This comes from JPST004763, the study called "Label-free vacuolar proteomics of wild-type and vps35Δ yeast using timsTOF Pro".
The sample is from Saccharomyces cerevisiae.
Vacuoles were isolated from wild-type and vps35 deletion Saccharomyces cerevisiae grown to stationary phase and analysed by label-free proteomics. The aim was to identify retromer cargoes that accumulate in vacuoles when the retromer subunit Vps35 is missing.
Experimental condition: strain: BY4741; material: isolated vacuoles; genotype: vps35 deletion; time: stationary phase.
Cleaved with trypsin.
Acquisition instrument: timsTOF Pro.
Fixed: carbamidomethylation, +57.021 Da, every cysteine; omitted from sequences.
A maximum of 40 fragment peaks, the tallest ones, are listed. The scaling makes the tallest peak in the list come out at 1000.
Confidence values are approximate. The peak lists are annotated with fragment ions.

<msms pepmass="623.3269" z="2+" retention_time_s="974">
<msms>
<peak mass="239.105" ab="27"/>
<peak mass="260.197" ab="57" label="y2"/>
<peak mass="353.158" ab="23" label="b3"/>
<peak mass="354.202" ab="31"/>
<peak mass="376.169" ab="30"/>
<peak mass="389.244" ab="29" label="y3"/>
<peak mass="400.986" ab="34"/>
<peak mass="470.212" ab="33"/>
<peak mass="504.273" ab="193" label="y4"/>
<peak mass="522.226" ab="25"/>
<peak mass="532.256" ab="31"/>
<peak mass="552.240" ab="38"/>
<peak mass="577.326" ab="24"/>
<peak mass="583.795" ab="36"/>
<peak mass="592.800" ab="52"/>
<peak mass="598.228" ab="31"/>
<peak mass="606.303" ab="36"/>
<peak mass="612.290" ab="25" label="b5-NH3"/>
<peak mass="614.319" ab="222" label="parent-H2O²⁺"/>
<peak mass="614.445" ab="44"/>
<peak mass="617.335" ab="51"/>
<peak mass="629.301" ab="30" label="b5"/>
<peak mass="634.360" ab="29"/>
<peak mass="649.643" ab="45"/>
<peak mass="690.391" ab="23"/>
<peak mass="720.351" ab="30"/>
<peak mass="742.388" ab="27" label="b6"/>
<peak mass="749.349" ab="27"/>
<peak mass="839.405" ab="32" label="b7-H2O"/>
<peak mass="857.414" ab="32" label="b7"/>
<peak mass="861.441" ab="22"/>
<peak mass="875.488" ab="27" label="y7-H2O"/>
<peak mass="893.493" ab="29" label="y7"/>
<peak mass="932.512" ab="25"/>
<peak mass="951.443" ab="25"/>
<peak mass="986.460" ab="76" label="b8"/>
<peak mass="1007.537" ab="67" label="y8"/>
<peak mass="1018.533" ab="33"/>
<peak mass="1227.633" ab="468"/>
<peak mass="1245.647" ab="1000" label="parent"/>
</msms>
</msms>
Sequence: HTNYLLDELK
Conf.: very high
Chemical formula: C56H88N14O18
Calculated mass: 1244.6401 Da
Error: -0.7 ppm